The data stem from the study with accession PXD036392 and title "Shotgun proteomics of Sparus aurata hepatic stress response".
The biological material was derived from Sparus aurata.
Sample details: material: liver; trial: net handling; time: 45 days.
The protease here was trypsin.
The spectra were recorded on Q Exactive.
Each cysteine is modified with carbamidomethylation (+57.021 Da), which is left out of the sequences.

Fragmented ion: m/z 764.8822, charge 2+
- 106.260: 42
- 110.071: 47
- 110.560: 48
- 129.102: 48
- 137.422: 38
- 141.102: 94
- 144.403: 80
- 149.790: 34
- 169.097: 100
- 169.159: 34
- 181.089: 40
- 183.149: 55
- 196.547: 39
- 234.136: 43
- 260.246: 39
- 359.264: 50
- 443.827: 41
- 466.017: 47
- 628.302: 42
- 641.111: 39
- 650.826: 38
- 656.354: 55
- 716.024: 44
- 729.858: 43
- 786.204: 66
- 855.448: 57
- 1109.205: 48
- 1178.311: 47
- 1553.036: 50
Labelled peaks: {"359.26": "y3 +LVK", "656.35": "y5 +CH", "855.45": "y7 +QA", "169.10": "b2 +AP", "129.10": "y1-H2O", "141.10": "a2", "110.07": "immonium H"}
Candidate: APIDNYQACHLVK
Chance of being right: 0.90
Competing matches: -
Calculated mass: 1527.7504 Da
Mass error: -0.4 ppm
Intensity explained: 31%
Cleavages seen: 4 of 12
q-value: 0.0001
Residues whose order the peaks leave open: A1-P2, I3-Y6, Q7-A8, C9-H10, L11-K13